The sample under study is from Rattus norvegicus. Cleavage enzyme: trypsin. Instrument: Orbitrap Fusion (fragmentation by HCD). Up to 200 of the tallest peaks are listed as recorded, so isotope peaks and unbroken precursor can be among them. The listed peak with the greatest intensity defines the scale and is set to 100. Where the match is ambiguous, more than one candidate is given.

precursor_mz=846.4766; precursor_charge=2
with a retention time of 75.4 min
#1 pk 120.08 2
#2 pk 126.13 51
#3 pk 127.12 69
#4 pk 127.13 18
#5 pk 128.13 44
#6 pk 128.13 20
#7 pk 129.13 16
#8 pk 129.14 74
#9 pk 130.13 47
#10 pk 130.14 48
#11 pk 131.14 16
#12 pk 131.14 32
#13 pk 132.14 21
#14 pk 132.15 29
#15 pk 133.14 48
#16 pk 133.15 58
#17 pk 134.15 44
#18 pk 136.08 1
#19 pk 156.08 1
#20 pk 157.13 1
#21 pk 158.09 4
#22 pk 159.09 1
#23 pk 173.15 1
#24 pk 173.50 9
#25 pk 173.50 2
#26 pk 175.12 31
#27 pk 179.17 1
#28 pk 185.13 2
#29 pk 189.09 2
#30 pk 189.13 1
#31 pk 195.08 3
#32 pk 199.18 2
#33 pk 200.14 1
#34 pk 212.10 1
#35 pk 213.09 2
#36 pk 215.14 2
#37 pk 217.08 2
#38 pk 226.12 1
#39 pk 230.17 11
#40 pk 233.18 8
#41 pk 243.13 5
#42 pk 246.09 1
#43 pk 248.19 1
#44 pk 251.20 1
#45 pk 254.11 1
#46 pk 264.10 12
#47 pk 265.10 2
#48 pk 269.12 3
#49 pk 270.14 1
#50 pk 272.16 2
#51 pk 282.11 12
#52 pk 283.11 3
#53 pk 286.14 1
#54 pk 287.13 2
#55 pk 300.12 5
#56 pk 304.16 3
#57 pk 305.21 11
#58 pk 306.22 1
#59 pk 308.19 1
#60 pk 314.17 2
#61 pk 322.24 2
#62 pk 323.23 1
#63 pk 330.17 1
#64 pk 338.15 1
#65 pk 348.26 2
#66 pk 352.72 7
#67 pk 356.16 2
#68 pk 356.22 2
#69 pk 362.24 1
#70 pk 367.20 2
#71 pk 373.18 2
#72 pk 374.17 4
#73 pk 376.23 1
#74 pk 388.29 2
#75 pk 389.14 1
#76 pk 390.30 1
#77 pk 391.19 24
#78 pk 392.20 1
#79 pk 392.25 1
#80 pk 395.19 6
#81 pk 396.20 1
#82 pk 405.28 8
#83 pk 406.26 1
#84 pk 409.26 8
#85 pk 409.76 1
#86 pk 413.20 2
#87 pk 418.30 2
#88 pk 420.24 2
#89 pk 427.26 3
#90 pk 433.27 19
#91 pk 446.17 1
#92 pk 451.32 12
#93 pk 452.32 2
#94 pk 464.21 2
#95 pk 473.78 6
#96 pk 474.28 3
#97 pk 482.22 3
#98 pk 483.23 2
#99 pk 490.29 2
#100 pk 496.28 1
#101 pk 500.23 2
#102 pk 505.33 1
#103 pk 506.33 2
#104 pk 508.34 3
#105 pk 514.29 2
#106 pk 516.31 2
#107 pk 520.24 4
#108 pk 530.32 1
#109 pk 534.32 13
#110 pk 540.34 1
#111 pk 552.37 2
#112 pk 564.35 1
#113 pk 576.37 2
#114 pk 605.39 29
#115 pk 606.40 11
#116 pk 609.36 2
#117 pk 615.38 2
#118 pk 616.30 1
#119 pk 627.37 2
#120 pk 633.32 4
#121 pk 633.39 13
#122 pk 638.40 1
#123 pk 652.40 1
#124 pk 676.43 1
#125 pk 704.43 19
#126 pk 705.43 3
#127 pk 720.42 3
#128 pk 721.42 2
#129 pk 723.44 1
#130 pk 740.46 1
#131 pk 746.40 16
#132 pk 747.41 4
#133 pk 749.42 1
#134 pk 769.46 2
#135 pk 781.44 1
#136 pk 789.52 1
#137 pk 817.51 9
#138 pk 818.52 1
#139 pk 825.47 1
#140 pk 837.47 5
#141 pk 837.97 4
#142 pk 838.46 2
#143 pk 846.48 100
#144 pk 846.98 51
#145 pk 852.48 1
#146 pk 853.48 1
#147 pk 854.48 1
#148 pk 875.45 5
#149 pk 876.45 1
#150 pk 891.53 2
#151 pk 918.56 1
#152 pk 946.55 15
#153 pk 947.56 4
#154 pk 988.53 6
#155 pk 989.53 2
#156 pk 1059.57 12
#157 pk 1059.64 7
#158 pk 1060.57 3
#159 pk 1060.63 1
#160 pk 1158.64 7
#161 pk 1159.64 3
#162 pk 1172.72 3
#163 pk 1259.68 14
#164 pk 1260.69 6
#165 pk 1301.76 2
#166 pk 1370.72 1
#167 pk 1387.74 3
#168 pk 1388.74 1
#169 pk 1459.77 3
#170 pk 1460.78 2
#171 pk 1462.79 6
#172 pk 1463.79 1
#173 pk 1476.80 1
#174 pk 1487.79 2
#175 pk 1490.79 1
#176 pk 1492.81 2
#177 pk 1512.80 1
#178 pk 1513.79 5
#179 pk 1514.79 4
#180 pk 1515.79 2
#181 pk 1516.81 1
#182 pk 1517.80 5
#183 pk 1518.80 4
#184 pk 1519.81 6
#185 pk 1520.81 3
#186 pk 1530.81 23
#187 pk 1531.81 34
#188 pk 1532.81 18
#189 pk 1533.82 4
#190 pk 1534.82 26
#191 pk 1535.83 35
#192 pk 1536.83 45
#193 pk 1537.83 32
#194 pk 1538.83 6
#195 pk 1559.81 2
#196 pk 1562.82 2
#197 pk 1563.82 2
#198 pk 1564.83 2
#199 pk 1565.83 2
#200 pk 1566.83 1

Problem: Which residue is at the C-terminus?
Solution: The residue is arginine (R).

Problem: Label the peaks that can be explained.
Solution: {"175.12": "y_1+", "304.16": "y_2+", "391.19": "y_3+", "520.24": "y_4+", "633.32": "y_5+", "746.40": "y_6+", "875.45": "y_7+", "988.53": "y_8+", "1059.57": "y_9+", "1158.64": "y_10+", "1259.68": "y_11+", "433.27": "b_1+", "534.32": "b_2+", "633.39": "b_3+", "704.43": "b_4+", "817.51": "b_5+", "946.55": "b_6+", "1059.64": "b_7+", "1172.72": "b_8+", "1301.76": "b_9+", "158.09": "y_1-NH3+", "287.13": "y_2-NH3+", "373.18": "y_3-H2O+", "374.17": "y_3-NH3+", "616.30": "y_5-NH3+", "516.31": "b_2-H2O+", "615.38": "b_3-H2O+", "405.28": "a_1+", "506.33": "a_2+", "605.39": "a_3+", "676.43": "a_4+", "789.52": "a_5+", "918.56": "a_6+", "837.47": "prec-H2O++", "846.48": "prec++", "157.13": "int. AL-CO", "185.13": "int. AL", "189.09": "int. ES-CO", "215.14": "int. LE-CO", "217.08": "int. ES", "243.13": "int. LE", "272.16": "int. TVA", "314.17": "int. ALE", "330.17": "int. LES", "356.22": "int. LEL", "427.26": "int. ALEL", "305.21": "whole tag", "126.13": "reporter", "127.12": "reporter", "127.13": "reporter", "128.13": "reporter", "128.13": "reporter", "129.13": "reporter", "129.14": "reporter", "130.13": "reporter", "130.14": "reporter", "131.14": "reporter", "131.14": "reporter", "132.14": "reporter", "132.15": "reporter", "133.14": "reporter", "133.15": "reporter", "134.15": "reporter", "306.22": "whole tag M+1", "392.20": "y_3+ M+1", "606.40": "a_3+ M+1", "705.43": "b_4+ M+1", "747.41": "y_6+ M+1", "818.52": "b_5+ M+1", "846.98": "prec++ M+1", "876.45": "y_7+ M+1", "947.56": "b_6+ M+1", "989.53": "y_8+ M+1", "1060.57": "y_9+ M+1", "1060.63": "b_7+ M+1", "1159.64": "y_10+ M+1", "1260.69": "y_11+ M+1"}

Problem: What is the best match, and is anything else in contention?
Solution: [TMTpro]-QTVALELLESER
Match probability: 99%

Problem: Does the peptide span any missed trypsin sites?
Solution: No, none.

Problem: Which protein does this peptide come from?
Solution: Rho guanine nucleotide exchange factor 33 (Arhgef33, A0ABK0L5X8), residues 273 to 284 (shared; other genes: 1).

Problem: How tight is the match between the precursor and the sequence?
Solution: The deviation from the calculated m/z of 846.4786 is -2.3 ppm.

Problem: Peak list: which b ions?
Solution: b1, b2, b3, b4, b5, b6, b7, b8 and b9.